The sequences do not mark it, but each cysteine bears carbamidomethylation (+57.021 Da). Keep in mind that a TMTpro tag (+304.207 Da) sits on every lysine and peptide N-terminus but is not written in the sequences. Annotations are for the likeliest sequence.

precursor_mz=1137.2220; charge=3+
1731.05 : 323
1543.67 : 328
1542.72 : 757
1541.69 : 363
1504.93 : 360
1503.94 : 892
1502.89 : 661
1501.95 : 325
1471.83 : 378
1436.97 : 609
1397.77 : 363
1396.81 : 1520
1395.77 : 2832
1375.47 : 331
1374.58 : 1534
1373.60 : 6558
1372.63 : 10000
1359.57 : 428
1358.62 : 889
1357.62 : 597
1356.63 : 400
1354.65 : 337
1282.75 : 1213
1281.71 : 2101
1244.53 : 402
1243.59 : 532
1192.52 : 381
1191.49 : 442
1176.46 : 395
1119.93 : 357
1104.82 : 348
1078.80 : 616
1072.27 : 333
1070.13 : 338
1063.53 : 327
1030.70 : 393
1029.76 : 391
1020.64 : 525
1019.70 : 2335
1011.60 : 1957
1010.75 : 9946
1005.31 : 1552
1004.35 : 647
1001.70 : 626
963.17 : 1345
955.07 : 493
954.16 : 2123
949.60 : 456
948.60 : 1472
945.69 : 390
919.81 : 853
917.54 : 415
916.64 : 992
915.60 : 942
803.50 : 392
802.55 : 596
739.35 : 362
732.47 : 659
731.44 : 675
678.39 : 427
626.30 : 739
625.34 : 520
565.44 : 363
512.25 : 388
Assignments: 1176.46 is y9, 1372.63 is y11 +PV, 565.44 is b2 +FL, 678.39 is b3 +L, 948.60 is b6 +GNV, 1281.71 is b9 +ADF, 1395.77 is b10 +N, 919.81 is b14(2+), 963.17 is b15(2+) +S, 1436.97 is b23(2+), 1354.65 is y11-18, 1001.70 is b7-18, 954.16 is b15-18(2+), 1010.75 is b16-18(2+), 1019.70 is b7 or b16(2+), 949.60 is b6 M+1, 1282.75 is b9 M+1, 1373.60 is y11 M+1, 1396.81 is b10 M+1
Leading candidate: FLLGNVADFNPETDSIPVNDM[Oxidation]YVIDQY
Posterior probability: 85%
Also possible: none found
Monoisotopic mass: 3408.6396 Da; Cleavages seen: 10 of 26; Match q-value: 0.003; Protein: Isoleucine--tRNA ligase, mitochondrial (IARS2, Q9NSE4); Location: 732-758; Observed mass: 3408.644 Da; Termini: one end was not made by the enzyme; Residues the ladder does not order: F1-L2, G4-V6, A7-F9, P11-D14, P17-V18, N19-V23, I24-Y27

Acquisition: The sample material stems from Homo sapiens. The sample: material: retina (macular punch inferior to fovea); mixed in multiplex: post-mortem interval 12 h and 18 h, 7 donors; fraction: high pH fraction 26% acetonitrile. Protease used: trypsin. Fragmentation by CID; spectra measured on Orbitrap Eclipse. MS2 resolution: low (0.5 m/z tolerance).